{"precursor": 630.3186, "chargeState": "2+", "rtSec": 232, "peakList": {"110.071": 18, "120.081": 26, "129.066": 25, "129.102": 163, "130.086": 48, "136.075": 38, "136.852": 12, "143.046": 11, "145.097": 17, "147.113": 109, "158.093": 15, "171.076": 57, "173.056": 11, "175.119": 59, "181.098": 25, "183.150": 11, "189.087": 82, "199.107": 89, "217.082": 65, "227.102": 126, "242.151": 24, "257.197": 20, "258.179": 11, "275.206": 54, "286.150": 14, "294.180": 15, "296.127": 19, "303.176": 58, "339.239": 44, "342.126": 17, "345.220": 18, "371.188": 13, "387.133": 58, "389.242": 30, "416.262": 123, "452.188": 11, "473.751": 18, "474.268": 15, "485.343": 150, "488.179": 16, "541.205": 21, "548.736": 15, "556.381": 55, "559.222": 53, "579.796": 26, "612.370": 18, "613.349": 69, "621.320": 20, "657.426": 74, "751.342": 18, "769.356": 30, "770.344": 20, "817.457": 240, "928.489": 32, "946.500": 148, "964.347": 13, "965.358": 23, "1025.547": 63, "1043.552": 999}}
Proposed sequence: TDPEC(+57.02)TAPIKK
Estimated confidence: 60%
Next best: TDPEC(+57.02)TAPLKK (40%)
Mass alone cannot separate the I and L versions.
Marked peaks (top candidate):
  1043.55 y9
  817.46 y7
  129.10 y1-H2O
  485.34 y4
  946.50 y8
  227.10 internal PE
  147.11 y1
  199.11 internal PE-CO
  189.09 a2
  657.43 y6
  217.08 b2
  1025.55 y9-H2O
  387.13 internal PEC(+57.02)
  556.38 y5
  275.21 y2
  130.09 y1-NH3
  339.24 internal PIK
  928.49 y8-H2O
  579.80 y10++
  621.32 prec-H2O++
  257.20 y2-H2O
  296.13 b3-H2O
  473.75 y8++
  342.13 internal DPE
  488.18 internal PEC(+57.02)T
  258.18 y2-NH3

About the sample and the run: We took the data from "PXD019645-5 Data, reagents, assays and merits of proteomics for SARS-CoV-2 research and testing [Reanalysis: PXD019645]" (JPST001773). Proteins were subjected to digestion with trypsin. Tandem mass spectra were obtained on Orbitrap Fusion Lumos.